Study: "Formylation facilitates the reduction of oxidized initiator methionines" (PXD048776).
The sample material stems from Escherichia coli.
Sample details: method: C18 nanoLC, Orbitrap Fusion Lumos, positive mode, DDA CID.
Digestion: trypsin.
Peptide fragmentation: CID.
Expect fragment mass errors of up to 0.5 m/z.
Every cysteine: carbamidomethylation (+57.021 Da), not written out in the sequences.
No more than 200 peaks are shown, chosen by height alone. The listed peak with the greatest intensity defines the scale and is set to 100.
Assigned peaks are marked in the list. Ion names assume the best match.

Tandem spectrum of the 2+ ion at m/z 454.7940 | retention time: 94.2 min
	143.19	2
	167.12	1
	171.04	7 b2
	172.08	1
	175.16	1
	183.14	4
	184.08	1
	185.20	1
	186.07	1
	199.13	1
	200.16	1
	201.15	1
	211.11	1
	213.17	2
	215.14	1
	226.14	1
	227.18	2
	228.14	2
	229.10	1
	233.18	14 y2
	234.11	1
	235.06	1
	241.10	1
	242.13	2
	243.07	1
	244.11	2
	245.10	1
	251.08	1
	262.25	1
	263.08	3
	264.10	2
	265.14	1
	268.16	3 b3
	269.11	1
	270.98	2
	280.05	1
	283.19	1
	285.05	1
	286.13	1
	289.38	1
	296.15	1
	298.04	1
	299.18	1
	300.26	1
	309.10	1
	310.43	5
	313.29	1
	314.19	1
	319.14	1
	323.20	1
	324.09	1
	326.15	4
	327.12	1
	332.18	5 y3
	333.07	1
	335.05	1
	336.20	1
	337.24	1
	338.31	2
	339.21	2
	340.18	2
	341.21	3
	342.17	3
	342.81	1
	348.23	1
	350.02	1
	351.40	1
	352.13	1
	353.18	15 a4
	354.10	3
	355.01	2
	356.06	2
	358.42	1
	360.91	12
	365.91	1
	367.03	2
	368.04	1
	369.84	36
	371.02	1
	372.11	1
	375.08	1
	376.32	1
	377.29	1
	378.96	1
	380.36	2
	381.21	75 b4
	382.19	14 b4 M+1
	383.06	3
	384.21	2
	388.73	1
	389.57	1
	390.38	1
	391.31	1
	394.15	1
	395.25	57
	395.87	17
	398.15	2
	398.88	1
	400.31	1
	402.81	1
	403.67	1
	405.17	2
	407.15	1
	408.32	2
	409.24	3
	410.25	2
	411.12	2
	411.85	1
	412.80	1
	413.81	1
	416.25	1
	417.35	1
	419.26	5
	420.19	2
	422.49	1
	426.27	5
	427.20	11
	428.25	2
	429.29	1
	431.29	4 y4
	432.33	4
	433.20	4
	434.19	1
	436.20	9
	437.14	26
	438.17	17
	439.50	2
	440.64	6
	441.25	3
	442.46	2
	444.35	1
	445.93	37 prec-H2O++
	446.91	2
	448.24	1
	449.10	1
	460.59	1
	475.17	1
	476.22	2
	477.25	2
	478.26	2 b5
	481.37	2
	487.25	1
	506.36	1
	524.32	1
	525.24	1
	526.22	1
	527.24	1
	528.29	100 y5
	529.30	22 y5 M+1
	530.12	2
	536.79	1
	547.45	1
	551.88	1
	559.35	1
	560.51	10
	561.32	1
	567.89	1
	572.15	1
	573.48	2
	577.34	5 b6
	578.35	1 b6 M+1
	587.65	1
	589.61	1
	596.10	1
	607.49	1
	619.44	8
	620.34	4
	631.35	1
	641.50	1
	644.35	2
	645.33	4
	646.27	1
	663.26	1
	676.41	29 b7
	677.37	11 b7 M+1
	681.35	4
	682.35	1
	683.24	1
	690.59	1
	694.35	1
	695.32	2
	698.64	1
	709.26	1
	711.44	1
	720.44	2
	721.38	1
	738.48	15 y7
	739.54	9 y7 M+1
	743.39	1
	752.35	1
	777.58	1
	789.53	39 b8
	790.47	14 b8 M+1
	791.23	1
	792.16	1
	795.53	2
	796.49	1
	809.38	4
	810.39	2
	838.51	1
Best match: GLPIPVVIT (0.99)
Modified residues: none | Precursor error: -0.9 ppm | Share of listed intensity explained: 49% | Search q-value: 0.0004 | Protein match: Large ribosomal subunit protein uL11 (rplK, P0A7J9) | Position in protein: 52-60 | Taxon: Escherichia coli | Neutral mass: 907.573 Da | Termini: one end was not made by the enzyme | Order not fixed by the main ion series: G1-L2